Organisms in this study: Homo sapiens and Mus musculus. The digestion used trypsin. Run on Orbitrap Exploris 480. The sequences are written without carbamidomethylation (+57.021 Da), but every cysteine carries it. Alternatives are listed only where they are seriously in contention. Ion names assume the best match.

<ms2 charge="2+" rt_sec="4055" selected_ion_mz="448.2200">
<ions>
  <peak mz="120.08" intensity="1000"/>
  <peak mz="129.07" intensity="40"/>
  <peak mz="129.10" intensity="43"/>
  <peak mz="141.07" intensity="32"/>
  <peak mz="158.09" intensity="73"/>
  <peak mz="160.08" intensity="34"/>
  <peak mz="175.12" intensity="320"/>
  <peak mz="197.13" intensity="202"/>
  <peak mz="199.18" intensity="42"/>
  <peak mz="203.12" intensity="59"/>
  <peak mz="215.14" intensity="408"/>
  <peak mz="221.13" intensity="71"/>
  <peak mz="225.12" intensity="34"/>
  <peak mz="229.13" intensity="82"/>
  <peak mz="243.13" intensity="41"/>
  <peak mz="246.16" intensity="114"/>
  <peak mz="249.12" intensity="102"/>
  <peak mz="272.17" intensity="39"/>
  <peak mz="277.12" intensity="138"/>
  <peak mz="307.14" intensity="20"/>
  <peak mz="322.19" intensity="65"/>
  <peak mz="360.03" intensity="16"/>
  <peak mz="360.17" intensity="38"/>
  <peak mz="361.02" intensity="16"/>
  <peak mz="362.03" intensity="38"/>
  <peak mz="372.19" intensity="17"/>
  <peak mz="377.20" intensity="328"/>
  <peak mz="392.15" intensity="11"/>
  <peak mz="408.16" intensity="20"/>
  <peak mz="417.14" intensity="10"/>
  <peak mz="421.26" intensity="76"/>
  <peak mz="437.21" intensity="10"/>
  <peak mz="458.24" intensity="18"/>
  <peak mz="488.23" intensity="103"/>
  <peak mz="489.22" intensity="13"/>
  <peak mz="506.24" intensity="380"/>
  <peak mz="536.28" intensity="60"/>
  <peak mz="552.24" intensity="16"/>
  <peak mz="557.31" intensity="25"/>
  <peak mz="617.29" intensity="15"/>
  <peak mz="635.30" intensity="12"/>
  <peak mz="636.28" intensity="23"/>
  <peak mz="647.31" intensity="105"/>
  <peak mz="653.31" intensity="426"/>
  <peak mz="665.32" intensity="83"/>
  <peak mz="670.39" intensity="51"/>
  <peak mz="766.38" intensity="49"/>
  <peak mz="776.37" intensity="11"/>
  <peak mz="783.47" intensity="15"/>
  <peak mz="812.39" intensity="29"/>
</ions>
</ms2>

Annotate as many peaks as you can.
mz,ion
175.12,y1 +R
246.16,y2 +A
377.20,y3 +M
506.24,y4 +E
653.31,y5 +F
243.13,b2 +EL
158.09,y1-NH3
229.13,y2-NH3
488.23,y4-H2O
635.30,y5-H2O
636.28,y5-NH3
225.12,b2-H2O
372.19,b3-H2O
215.14,a2
249.12,int FE-CO
277.12,int FE
408.16,int FEM
120.08,immonium F

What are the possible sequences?
1) ELFEMAR (confidence 99%)

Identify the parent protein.
26S proteasome regulatory subunit 7 (PSMC2, P35998, Homo sapiens), residues 259 to 265; it is shared, with other genes numbering 1.

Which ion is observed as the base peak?
m/z 120.08 = immonium F; the immonium ion of phenylalanine.